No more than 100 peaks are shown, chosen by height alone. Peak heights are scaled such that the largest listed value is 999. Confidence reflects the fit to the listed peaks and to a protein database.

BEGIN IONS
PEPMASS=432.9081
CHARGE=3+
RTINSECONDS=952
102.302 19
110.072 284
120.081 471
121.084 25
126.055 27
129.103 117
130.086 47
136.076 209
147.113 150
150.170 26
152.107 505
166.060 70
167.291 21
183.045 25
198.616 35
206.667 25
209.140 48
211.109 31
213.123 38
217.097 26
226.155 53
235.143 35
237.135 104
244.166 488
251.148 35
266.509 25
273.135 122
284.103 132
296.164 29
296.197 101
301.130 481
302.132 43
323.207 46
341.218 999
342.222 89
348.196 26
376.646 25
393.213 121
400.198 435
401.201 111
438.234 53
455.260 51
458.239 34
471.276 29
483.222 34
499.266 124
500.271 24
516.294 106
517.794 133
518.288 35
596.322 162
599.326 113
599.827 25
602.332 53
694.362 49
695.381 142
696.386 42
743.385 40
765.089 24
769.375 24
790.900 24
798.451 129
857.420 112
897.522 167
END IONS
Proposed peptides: {"VYHVK[Crotonyl]FNPPK": "99%"}
Error: -0.1 ppm
Share of listed intensity explained: 77%
Bonds covered: 9 of 9
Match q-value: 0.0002
Taxon: Escherichia coli
Residues the ladder does not order: none
Assignments:
m/z 147.113: y1+
m/z 244.166: y2+
m/z 341.218: y3+
m/z 455.260: y4+
m/z 602.332: y5+
m/z 798.451: y6+
m/z 897.522: y7+
m/z 517.794: y8++
m/z 599.326: y9++
m/z 400.198: b3+
m/z 499.266: b4+
m/z 695.381: b5+
m/z 348.196: b5++
m/z 129.103: y1-H2O+
m/z 130.086: y1-NH3+
m/z 226.155: y2-H2O+
m/z 323.207: y3-H2O+
m/z 438.234: y4-NH3+
m/z 235.143: a2+
m/z 209.140: int(HV-CO)
m/z 237.135: int(HV)
m/z 273.135: int(YH-CO)
m/z 296.197: int(VK[Crotonyl])
m/z 301.130: int(YH)
m/z 458.239: int(K[Crotonyl]FN)
m/z 596.322: int(YHVK[Crotonyl])
m/z 110.072: imm H
m/z 120.081: imm F
m/z 136.076: imm Y
m/z 121.084: imm F isotope
m/z 302.132: int(YH) isotope
m/z 342.222: y3+ isotope
m/z 401.201: b3+ isotope
m/z 500.271: b4+ isotope
m/z 599.827: y9++ isotope
m/z 696.386: b5+ isotope

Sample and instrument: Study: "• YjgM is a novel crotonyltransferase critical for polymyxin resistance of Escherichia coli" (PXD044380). Sampled organism(s): Escherichia coli. The sample: material: whole-cell protein; genotype: wild type; extract: crotonyl-lysine peptide enrichment. Proteolysis was carried out with trypsin. Recorded with HCD fragmentation (instrument: Q Exactive).